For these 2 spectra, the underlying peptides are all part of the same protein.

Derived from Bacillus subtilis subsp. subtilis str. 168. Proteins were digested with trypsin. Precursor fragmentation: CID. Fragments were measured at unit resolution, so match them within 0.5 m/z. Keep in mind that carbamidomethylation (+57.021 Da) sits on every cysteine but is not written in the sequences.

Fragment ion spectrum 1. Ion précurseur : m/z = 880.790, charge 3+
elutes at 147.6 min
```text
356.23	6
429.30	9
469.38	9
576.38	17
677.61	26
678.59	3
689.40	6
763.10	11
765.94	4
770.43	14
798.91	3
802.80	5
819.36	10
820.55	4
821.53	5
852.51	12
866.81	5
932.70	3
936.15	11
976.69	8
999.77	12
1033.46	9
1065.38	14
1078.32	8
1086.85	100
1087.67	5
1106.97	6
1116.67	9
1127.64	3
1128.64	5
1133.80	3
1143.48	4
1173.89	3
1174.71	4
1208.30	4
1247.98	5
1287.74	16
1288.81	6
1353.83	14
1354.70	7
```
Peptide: LIEIPGFSCVK[Carbamyl]PEGAFYLFPNAK - 0.90
Fragment annotation: b3 = 356.23, y4 = 429.30, b4 = 469.38, y5 = 576.38, y12²⁺ = 677.61, y6 = 689.40, y13²⁺ = 763.10, b7 = 770.43, b15²⁺ = 821.53, y7 = 852.51, y16²⁺ = 936.15, b17²⁺ = 976.69, y8 = 999.77, b18²⁺ = 1033.46, y19²⁺ = 1086.85, b10 = 1116.67, y10 = 1127.64, b22²⁺ = 1247.98, b11 = 1287.74, b11 13C = 1288.81, y12 = 1353.83, y12 13C = 1354.70

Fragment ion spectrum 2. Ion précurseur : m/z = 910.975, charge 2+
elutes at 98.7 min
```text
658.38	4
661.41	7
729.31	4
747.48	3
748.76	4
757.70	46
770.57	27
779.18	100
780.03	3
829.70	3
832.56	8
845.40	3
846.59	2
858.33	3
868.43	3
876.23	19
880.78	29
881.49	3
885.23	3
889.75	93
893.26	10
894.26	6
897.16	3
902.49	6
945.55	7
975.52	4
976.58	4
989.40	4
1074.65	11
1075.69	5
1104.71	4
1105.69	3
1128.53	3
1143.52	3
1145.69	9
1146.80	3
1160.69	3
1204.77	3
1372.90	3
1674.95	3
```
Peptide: YTPSGGLAELK[Carbamyl]NSIAEK - 0.90
Fragment annotation: y6 = 661.41, b8-H2O = 729.31, b8 = 747.48, y15²⁺ = 779.18, y7 = 832.56, y8 = 945.55, b10 = 989.40, y9 = 1074.65, y9 13C = 1075.69, b11-NH3 = 1143.52, y10 = 1145.69, y10 13C = 1146.80, b11 = 1160.69, y13 = 1372.90, b16 = 1674.95

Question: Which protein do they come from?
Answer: Aspartate aminotransferase (aspB, P53001).

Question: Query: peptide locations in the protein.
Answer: YTPSGGLAELKNSIAEK (63-79), LIEIPGFSCVKPEGAFYLFPNAK (307-329).

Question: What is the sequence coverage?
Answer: The covered part amounts to 40 of 393 residues (10%).